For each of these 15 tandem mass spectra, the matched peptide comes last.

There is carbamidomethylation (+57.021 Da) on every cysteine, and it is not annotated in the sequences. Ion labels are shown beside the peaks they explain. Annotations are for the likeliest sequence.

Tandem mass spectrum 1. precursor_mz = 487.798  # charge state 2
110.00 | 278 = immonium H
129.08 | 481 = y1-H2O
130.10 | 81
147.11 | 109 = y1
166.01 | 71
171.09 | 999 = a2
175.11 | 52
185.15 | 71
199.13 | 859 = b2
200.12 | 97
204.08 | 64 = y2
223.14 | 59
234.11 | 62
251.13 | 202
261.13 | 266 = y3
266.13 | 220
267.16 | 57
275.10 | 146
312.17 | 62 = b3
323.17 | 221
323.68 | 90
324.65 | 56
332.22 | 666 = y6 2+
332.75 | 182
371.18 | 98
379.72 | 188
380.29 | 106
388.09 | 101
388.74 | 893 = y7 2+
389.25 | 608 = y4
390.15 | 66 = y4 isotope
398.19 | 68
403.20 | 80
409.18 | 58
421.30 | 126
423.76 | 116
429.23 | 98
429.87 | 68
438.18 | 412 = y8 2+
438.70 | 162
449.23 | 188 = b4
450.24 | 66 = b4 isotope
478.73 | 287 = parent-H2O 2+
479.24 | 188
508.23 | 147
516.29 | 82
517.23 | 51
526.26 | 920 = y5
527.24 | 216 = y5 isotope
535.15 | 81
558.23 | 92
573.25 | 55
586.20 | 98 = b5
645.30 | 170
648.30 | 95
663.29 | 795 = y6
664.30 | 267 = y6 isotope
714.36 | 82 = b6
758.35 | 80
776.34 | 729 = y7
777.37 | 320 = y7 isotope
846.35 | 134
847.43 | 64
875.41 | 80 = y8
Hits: {"VVIHHKGGK": "very strong, 99%"}
Species: Homo sapiens; Precursor neutral mass: 973.581 Da

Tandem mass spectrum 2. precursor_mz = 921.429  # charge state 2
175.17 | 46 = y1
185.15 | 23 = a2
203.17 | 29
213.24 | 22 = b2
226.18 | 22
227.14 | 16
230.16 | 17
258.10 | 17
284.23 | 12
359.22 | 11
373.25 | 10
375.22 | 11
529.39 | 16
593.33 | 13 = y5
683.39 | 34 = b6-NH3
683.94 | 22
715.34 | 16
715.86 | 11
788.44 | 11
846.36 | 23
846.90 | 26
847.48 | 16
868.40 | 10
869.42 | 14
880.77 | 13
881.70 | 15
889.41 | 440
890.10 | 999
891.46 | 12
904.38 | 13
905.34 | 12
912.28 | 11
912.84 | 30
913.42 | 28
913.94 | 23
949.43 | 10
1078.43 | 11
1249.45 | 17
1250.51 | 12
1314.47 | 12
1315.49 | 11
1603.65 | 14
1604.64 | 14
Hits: {"VLAEMREQYEAM(+15.99)AER": "strong, 85%"}
Species: Homo sapiens; Precursor neutral mass: 1840.843 Da

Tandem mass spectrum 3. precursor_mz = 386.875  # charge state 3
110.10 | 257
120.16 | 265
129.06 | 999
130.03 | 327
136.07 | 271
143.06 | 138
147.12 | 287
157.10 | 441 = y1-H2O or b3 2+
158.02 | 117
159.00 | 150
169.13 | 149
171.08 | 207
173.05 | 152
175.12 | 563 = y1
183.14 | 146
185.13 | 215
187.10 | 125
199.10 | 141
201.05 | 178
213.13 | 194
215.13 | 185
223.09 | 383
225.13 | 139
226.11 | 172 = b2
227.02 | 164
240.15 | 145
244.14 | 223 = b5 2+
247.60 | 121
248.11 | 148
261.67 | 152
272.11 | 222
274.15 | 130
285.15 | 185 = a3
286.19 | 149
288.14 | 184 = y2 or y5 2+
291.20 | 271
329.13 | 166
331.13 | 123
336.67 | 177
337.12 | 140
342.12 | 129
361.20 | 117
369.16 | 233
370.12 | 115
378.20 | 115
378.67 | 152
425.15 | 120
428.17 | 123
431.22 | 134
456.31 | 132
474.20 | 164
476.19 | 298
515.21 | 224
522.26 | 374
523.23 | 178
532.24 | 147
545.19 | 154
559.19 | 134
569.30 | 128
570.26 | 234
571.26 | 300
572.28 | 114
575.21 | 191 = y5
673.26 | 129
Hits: {"QPSSSPSSIIR": "strong, 90%"}
Species: Homo sapiens; Precursor neutral mass: 1157.603 Da

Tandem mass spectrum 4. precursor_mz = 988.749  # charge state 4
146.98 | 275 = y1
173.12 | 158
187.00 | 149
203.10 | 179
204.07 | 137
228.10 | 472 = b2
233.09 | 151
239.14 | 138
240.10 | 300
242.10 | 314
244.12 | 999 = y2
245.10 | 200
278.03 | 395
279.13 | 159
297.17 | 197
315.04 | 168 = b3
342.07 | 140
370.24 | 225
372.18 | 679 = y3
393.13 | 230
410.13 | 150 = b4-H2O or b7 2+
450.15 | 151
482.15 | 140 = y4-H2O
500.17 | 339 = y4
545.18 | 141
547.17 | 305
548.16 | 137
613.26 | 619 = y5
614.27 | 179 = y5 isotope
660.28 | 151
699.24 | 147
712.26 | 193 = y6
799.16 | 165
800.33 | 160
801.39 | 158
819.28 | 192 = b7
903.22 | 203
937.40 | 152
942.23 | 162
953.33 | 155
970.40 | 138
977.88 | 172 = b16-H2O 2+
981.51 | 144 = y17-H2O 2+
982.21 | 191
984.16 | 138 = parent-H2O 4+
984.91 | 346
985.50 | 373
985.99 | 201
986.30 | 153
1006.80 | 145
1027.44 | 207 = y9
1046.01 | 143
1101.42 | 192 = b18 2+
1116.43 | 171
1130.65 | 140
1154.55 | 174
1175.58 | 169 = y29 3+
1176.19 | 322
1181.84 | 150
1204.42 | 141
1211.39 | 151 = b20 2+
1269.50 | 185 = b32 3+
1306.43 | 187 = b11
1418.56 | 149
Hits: {"VQSINYNPFDQKLYVYNDGYLLNYDLSVLQKPQ": "strong, 90%"}
Species: Homo sapiens; Precursor neutral mass: 3950.967 Da

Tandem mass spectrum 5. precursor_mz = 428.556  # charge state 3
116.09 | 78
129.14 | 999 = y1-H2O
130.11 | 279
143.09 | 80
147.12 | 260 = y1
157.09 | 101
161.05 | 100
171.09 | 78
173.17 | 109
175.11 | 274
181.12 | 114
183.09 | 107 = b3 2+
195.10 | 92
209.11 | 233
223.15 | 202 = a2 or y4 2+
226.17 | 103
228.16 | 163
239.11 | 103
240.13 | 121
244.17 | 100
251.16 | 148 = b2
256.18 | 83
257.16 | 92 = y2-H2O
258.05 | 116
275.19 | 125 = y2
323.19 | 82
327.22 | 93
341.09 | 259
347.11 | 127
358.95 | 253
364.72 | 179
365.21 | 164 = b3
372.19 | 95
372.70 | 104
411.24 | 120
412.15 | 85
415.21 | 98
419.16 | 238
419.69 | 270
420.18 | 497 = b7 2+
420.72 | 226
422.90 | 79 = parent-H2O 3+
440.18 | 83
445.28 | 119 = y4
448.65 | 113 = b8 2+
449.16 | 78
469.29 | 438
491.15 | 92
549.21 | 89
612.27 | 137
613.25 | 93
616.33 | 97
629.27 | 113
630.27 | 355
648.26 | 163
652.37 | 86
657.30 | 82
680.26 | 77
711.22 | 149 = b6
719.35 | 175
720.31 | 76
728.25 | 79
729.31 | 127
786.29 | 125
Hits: {"HLNCGEKGIQK": "very strong, 98%"}
Species: Homo sapiens; Precursor neutral mass: 1282.646 Da

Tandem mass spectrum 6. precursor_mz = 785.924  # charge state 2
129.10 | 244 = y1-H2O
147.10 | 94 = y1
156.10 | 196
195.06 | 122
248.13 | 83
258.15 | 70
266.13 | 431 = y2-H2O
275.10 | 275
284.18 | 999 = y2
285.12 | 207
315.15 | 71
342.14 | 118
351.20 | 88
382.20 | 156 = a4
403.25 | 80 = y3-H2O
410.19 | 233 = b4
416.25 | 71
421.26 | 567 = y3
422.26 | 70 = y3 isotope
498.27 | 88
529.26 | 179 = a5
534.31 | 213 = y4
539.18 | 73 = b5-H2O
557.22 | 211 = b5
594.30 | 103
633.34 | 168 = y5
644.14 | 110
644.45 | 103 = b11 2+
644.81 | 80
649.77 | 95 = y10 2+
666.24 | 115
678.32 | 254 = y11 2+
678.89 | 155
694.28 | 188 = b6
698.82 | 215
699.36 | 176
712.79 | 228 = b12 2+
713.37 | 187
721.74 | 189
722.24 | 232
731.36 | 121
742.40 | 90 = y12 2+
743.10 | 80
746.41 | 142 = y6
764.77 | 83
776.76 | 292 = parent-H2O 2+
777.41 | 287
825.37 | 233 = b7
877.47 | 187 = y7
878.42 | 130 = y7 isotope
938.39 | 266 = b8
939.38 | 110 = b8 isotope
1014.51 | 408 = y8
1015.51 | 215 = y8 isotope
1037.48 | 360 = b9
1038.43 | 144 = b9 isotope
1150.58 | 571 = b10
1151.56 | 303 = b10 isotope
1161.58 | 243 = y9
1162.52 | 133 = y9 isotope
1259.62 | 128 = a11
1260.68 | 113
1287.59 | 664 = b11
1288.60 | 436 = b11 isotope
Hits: {"SKGHFHMIVIHHK": "very strong, 99%"}
Species: Homo sapiens; Precursor neutral mass: 1569.833 Da

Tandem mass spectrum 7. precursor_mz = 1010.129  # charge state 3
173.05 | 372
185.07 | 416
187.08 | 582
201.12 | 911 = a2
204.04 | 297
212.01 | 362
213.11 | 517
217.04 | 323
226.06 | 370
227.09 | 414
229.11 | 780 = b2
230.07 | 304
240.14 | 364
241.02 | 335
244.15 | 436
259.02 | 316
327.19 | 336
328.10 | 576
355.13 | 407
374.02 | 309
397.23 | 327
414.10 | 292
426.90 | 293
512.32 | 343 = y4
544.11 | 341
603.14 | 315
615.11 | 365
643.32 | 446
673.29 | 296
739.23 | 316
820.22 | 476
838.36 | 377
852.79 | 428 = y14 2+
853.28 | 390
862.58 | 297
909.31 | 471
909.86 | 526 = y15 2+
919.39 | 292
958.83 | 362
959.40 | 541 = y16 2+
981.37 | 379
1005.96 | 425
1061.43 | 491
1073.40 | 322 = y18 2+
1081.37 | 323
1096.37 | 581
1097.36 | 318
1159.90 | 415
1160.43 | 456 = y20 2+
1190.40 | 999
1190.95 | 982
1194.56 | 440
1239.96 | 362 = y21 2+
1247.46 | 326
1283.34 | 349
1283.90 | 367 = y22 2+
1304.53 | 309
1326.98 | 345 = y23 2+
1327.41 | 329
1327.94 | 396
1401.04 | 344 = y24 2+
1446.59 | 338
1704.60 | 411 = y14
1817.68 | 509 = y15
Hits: {"EVFSSCSSEVVLSGDDEEYQRIYTTK": "strong, 90%"}
Species: Homo sapiens; Precursor neutral mass: 3027.365 Da

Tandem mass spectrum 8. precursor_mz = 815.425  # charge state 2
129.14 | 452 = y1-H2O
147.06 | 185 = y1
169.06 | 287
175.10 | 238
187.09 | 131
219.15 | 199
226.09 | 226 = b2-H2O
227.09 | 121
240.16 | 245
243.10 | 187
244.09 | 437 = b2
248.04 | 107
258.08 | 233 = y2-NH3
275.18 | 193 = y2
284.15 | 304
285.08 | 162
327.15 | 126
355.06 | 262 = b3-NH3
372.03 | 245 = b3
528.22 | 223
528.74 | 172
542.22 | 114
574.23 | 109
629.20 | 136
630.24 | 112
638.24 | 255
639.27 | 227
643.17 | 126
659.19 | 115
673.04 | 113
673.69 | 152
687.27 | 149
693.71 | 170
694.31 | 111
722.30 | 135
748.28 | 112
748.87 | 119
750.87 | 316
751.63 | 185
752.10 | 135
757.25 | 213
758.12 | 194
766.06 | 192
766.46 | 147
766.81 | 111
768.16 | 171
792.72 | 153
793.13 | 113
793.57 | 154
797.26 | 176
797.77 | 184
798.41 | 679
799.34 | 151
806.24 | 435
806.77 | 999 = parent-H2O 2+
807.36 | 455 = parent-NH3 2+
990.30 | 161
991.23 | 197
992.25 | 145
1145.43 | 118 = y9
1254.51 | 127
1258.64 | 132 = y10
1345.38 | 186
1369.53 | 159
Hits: {"DQQLNKQLEEEKK": "very strong, 99%"}
Species: Homo sapiens; Precursor neutral mass: 1628.835 Da

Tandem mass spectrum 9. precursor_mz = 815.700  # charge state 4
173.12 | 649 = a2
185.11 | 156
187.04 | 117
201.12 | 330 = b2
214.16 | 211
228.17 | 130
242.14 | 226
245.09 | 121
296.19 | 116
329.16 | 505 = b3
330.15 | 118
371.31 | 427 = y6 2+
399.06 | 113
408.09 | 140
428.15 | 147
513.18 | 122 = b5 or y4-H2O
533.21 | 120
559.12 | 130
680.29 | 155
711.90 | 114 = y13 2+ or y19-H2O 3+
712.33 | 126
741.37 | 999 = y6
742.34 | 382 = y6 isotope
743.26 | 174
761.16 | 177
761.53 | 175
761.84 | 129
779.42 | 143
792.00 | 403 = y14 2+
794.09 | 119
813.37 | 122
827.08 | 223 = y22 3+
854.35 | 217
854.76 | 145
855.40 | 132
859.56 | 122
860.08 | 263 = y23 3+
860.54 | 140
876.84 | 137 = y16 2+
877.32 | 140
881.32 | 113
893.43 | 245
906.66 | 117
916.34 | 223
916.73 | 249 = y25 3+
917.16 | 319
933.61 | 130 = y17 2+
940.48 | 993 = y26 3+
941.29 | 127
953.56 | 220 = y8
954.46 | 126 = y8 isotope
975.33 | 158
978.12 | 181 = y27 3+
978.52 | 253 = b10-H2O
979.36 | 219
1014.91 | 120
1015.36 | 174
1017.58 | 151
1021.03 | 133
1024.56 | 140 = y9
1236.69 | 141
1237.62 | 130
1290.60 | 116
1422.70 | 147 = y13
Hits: {"TVQIAAVVDVIRELGICPDDAAVIPIKNNR": "strong, 90%"}
Species: Homo sapiens; Precursor neutral mass: 3258.771 Da

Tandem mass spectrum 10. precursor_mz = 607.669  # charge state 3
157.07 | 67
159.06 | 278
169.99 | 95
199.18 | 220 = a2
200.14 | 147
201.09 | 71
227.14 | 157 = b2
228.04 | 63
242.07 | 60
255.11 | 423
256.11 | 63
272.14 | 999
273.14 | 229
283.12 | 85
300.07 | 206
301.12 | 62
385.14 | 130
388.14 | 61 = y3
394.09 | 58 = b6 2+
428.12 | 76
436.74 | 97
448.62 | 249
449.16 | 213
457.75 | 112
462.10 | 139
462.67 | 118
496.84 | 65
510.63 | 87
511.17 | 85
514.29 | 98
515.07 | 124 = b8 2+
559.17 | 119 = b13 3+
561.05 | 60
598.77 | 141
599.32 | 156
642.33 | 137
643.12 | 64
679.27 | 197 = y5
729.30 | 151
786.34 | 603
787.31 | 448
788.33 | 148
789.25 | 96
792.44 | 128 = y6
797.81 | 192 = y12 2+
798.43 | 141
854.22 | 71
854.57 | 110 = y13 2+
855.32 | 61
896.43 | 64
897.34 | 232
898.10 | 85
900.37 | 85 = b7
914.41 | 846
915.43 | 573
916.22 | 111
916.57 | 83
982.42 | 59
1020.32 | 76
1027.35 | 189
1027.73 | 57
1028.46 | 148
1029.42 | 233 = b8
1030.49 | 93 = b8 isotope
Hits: {"LIERCDLEIYQLKK": "very strong, 99%"}
Species: Homo sapiens; Precursor neutral mass: 1819.985 Da

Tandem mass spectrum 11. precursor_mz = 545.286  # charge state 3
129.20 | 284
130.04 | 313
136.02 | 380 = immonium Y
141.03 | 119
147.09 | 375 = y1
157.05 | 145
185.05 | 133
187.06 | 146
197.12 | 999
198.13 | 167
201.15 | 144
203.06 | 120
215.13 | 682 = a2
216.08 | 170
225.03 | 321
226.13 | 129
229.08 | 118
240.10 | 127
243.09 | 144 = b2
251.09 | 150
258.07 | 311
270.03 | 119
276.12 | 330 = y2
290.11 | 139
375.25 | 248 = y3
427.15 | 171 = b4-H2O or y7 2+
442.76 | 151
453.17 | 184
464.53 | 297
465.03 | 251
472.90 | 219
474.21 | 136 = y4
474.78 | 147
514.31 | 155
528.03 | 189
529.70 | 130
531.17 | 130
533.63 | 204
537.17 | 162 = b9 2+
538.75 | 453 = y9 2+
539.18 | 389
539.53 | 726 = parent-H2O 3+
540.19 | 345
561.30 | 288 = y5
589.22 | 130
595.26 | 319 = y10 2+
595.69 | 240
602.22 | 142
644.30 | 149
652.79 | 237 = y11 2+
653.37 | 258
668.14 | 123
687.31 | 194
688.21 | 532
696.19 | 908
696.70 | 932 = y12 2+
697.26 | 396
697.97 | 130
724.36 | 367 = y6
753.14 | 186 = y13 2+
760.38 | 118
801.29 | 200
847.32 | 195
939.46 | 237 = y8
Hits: {"ELSDLHSKYSVVEK": "very strong, 99%"}
Species: Homo sapiens; Precursor neutral mass: 1632.836 Da

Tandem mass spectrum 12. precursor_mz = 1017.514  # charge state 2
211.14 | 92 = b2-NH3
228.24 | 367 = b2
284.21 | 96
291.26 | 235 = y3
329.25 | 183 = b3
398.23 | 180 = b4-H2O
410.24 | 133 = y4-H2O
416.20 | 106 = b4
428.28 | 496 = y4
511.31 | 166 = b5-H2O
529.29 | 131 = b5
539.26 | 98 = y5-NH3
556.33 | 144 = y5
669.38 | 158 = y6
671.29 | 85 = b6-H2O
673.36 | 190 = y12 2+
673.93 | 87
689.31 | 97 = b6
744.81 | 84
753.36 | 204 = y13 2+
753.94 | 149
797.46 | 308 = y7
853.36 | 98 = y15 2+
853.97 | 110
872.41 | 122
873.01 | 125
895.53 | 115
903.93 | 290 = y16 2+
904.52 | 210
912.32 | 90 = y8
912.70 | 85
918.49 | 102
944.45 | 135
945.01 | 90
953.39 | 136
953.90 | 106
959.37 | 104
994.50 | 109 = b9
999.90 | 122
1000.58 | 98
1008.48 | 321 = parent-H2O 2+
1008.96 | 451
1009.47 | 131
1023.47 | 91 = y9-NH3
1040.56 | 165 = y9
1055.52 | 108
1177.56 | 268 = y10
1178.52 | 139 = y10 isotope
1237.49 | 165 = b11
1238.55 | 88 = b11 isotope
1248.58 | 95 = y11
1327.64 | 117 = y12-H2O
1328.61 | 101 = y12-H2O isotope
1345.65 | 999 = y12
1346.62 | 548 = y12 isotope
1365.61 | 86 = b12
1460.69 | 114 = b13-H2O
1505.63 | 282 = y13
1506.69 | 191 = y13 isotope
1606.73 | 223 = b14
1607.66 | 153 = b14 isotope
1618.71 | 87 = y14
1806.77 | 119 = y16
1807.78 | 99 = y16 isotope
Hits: {"VQTSLCPAHQDKLQHGSK": "very strong, 99%"}
Species: Homo sapiens; Precursor neutral mass: 2033.013 Da

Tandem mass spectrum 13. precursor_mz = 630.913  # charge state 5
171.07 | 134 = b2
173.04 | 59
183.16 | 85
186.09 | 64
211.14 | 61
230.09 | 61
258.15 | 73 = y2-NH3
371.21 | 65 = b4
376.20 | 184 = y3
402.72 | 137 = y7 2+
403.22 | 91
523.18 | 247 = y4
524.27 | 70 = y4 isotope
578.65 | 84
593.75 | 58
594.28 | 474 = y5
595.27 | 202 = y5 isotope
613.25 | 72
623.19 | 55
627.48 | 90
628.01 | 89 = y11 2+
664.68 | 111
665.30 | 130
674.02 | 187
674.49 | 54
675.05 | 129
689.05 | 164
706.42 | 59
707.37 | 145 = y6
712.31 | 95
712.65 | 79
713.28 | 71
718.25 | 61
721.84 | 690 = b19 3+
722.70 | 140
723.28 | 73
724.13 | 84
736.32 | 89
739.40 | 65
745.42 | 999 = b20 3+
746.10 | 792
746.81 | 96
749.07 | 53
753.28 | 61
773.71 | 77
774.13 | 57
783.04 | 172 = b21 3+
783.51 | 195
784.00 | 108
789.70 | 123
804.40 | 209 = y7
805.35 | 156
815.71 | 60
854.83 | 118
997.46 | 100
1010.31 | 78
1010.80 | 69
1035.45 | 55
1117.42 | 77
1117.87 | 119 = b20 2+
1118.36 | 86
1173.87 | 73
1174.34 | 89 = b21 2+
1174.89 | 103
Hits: {"VAAEDWKKGETFSCMVGHEALPLAFTQK": "very strong, 98%"}
Precursor neutral mass: 3149.529 Da

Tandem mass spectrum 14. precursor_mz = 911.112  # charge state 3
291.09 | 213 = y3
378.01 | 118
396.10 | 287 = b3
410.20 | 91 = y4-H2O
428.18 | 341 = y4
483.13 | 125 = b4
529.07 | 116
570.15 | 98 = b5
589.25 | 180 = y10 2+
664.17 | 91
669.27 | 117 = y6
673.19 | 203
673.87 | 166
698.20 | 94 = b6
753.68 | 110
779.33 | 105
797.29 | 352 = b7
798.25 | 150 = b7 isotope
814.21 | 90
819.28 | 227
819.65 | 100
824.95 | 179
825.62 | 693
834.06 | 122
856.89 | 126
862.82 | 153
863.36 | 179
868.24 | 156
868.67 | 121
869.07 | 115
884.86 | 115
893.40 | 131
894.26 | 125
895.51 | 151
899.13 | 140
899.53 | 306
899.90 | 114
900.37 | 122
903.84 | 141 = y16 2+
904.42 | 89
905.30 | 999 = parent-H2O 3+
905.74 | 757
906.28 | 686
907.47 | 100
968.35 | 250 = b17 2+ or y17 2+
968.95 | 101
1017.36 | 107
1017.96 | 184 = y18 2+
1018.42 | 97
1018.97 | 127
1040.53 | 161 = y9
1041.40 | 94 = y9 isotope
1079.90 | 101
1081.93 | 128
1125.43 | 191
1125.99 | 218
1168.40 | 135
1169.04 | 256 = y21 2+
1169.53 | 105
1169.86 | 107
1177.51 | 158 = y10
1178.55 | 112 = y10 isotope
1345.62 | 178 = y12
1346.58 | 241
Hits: {"EEHSSKVQTSLCPAHQDKLQHGSK": "very strong, 99%"}
Species: Homo sapiens; Precursor neutral mass: 2730.314 Da

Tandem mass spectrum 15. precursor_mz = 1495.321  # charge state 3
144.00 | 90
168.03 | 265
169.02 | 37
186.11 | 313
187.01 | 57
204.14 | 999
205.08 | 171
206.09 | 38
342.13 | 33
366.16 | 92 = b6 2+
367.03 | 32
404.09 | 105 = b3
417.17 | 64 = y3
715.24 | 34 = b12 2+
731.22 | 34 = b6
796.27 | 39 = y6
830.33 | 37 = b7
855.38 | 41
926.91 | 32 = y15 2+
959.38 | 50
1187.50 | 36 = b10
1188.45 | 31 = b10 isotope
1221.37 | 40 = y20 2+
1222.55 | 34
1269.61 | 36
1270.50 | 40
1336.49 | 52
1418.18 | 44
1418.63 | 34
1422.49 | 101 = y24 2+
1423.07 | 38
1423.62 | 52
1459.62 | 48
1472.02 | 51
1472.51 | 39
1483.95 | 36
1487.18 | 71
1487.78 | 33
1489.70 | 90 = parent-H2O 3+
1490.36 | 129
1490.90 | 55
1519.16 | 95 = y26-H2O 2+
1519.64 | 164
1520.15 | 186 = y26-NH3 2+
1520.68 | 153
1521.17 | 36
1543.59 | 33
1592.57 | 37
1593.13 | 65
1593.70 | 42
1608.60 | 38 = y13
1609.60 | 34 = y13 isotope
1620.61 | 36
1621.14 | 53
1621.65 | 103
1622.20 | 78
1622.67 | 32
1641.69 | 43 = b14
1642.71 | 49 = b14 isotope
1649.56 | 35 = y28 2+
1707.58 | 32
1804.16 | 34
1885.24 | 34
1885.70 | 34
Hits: {"KCDPTEVELDNQIVTATQSNICDEDSATETCYTYDRNK": "strong, 90%"}
Species: Homo sapiens; Precursor neutral mass: 4482.941 Da

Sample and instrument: The sample derives from Homo sapiens. Digested with trypsin. Fragments were measured at unit resolution, so match them within 0.5 m/z.